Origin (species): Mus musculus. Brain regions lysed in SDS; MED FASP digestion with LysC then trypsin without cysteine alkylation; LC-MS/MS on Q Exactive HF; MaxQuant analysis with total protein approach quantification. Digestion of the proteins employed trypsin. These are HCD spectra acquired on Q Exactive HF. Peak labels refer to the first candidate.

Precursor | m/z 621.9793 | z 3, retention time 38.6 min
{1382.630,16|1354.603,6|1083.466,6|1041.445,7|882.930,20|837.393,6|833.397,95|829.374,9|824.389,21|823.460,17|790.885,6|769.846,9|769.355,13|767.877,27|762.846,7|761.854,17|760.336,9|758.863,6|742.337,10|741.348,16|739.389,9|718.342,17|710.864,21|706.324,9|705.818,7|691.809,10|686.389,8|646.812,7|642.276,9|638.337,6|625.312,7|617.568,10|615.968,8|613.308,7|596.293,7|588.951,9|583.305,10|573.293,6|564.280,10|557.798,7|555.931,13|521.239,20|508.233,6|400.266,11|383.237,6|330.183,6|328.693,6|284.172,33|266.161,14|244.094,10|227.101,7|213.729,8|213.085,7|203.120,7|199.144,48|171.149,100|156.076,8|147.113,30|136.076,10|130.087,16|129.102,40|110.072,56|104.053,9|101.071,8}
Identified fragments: 147.113 y1 | 284.172 y2 | 383.237 y3 | 521.239 y9^2+ | 718.342 y12^2+ | 767.877 y13^2+ | 833.397 y14^2+ | 555.931 y14^3+ | 882.930 y15^2+ | 199.144 b2 | 330.183 b3 | 823.460 b7 | 741.348 b13^2+ | 790.885 b14^2+ | 129.102 y1-H2O | 130.087 y1-NH3 | 266.161 y2-H2O | 758.863 y13-H2O^2+ | 824.389 y14-H2O^2+ | 171.149 a2 | 615.968 prec-H2O^3+ | 213.085 internal PD | 104.053 imm. M | 110.072 imm. H
Plausible peptides:
1) VVMVTRHPDMDEAVHK (very strong, 99%)
Molecular formula: C79H130N24O24S2 | Theoretical neutral mass: 1862.9131 Da | Error: +1.6 ppm | Share of listed intensity explained: 64% | Bonds covered: 8 of 15 | Protein: SH3 and multiple ankyrin repeat domains protein 1 (Shank1, D3YZU1) | Residues: 753-768 | Protein's organism: Mus musculus | Residues the ladder does not order: T5-H7, P8-A13